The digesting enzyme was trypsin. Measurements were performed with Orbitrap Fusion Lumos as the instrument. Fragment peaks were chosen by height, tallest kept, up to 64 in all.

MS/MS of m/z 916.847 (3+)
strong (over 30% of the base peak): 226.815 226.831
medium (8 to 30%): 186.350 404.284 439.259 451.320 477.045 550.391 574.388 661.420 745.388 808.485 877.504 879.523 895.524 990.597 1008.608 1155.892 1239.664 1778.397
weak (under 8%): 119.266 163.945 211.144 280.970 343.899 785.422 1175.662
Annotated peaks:
451.320  y1 +K[TMTpro]
550.391  y2 +V
879.523  y5 +NSQ
1239.664  y9
404.284  b1 +[TMTpro]-V
574.388  b3 +GL
661.420  b4 +S
808.485  b5 +F
895.524  b6 +S
1008.608  b7 +L
877.504  b6-H2O
990.597  b7-H2O
211.144  int. LP
ID: [TMTpro]-VGLSFSLPIYQGGM[Oxidation]VNSQVK[TMTpro]
Estimated probability: 99%
Runners-up: none
Modified residues: a TMTpro tag on the N-terminus, oxidation on M14 and a TMTpro tag on K20 | Molecular formula: C112[13C]14H204N26[15N]4O35S | Intensity explained: 47% | Cleavages seen: 10 of 19 | Observed mass: 2747.519 Da | Order taken from the database: G2-L3, P8-Q11, G12-V15, N16-Q18